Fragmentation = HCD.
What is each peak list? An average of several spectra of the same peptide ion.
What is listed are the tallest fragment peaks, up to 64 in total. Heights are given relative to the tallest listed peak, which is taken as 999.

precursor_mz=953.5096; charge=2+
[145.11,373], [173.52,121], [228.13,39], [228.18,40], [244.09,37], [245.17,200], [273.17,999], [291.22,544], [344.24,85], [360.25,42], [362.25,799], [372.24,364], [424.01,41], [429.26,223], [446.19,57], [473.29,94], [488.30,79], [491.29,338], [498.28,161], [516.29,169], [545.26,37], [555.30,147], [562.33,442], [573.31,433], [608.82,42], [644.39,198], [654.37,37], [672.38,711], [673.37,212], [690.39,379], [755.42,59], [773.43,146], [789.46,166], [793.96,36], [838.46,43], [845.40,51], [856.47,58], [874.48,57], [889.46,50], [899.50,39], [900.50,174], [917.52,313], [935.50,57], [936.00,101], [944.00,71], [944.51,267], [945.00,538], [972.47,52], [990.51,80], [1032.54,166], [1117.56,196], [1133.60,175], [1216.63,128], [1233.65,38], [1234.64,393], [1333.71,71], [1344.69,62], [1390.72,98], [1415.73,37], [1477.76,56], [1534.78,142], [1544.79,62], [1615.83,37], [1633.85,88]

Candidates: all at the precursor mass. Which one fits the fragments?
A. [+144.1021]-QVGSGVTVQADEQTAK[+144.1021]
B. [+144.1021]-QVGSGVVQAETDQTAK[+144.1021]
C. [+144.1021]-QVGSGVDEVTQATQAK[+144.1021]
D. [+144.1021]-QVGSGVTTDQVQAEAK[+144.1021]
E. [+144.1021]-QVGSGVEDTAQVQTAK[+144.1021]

D - [+144.1021]-QVGSGVTTDQVQAEAK[+144.1021]. b and y ions with a match: 18 for A, 17 for B, 16 for C, 27 for D and 17 for E.

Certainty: very high
Peak identities: 291.22 is y1, 362.25 is y2, 491.29 is y3, 562.33 is y4, 690.39 is y5, 789.46 is y6, 917.52 is y7, 1032.54 is y8, 1133.60 is y9, 1234.64 is y10, 1333.71 is y11, 1390.72 is y12, 1477.76 is y13, 1534.78 is y14, 1633.85 is y15, 273.17 is b1, 372.24 is b2, 429.26 is b3, 516.29 is b4, 573.31 is b5, 672.38 is b6, 773.43 is b7, 874.48 is b8, 1117.56 is b10, 1216.63 is b11, 1344.69 is b12, 1415.73 is b13, 473.29 is y3-H2O, 673.37 is y5-NH3, 899.50 is y7-H2O, 900.50 is y7-NH3, 608.82 is y10-H2O^2+, 498.28 is b4-H2O, 555.30 is b5-H2O, 654.37 is b6-H2O, 755.42 is b7-H2O, 856.47 is b8-H2O, 972.47 is b9-NH3, 245.17 is a1, 344.24 is a2, 488.30 is a4, 644.39 is a6, 944.51 is p-H2O^2+, 945.00 is p-NH3^2+, 228.13 is internal QV, 244.09 is internal DQ, 446.19 is internal TTDQ, 145.11 is cleaved tag